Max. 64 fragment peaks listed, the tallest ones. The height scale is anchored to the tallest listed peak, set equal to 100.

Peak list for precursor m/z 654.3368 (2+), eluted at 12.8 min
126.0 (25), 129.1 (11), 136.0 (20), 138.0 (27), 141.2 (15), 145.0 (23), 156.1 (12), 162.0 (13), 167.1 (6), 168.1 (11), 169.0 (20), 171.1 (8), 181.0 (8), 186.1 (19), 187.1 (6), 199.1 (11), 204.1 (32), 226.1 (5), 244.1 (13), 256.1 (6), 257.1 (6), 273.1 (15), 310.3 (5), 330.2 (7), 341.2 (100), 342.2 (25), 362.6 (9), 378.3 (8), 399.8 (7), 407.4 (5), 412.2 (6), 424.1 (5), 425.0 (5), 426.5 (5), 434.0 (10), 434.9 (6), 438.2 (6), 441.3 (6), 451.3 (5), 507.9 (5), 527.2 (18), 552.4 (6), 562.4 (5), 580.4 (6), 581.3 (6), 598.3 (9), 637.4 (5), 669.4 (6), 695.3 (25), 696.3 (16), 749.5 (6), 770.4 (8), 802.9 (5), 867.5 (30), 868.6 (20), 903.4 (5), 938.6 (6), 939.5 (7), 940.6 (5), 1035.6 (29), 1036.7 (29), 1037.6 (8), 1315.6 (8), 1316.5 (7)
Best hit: SGQPAPTAAADPPK
Posterior probability: 0.99
Competing matches: nothing close
Mass error: +5.6 ppm
Cleavages seen: 10 of 13
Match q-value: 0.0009
Measured neutral mass: 1306.659 Da
Peak annotations:
129.1 → y1-H2O
145.0 → b2
226.1 → y2-H2O
244.1 → y2
256.1 → b3-NH3
273.1 → b3
341.2 → y3
424.1 → b5-NH3
438.2 → y4-H2O
441.3 → b5
527.2 → y5
580.4 → y6-H2O
581.3 → y6-NH3
598.3 → y6
669.4 → y7
770.4 → y8
867.5 → y9
868.6 → y9 iso1
938.6 → y10
1035.6 → y11

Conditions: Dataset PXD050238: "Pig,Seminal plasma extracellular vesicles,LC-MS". In terms of species, the sample is from Sus scrofa domesticus. Proteomics of seminal plasma extracellular vesicles from boars with extremely high or low sperm motility, to find protein biomarkers related to sperm motility. Twelve boars were studied, six per motility group. The protease here was trypsin. The spectra come from Orbitrap Fusion, and fragmentation was by HCD. Fragments were measured at unit resolution, so match them within 0.5 m/z.